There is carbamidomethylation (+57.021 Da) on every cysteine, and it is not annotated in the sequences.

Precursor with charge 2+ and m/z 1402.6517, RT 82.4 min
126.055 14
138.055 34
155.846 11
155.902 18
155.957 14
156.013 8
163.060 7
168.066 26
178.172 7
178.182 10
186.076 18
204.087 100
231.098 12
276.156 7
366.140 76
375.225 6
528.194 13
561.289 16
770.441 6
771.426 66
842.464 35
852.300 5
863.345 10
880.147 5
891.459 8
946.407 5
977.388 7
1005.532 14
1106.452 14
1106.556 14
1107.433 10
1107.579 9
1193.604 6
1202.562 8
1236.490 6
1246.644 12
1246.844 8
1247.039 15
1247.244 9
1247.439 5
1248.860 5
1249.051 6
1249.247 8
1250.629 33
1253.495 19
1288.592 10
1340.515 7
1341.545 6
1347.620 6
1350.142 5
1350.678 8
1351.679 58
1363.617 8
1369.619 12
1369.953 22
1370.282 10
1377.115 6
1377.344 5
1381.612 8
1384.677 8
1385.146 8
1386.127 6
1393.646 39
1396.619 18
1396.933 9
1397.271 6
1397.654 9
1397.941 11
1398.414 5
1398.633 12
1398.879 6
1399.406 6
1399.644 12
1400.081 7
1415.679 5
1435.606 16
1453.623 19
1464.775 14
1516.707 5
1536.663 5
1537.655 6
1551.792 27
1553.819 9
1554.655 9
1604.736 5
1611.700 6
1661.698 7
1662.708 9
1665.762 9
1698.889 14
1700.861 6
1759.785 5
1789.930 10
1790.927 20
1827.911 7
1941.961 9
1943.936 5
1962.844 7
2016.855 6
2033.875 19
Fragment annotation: y2 +Q(+0.98)K 276.156, y3 +V 375.225, y5 +GE 561.289, y7 +PI 771.426, y8 +A 842.464, y9 +Y 1005.532, y10 +T 1106.556, y11 +S 1193.604, y12 +G 1250.629, y13 +T 1351.679, y14 +I 1464.775, y15 +S 1551.792, y16 +F 1698.889, y17 +E 1827.911, y22²⁺ 1202.562, y24²⁺ +GD 1288.592, b9 977.388, b10 +E 1106.452, b11 +F 1253.495, b12 +S 1340.515, b13 +I 1453.623, b14 +T 1554.655, b15 +G 1611.700, b18 +STY 1962.844, b19 +A 2033.875, b11-NH3 1236.490, b13-H2O 1435.606, b14-H2O 1536.663, b14-NH3 1537.655, b19-NH3 2016.855, precursor-H2O²⁺ 1393.646
Best match: VEGDTCSLN(+0.98)EFSITGSTYAPIGEVQ(+0.98)K
Confidence in the match: 30%
Precursor neutral mass: 2803.289 Da

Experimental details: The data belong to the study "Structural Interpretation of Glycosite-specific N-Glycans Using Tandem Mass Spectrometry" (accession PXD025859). Experimental condition: organism: Mus musculus; material: brain; treatment: sialidase. The proteins had been digested by trypsin. Spectra were recorded on Orbitrap Fusion Lumos using HCD fragmentation.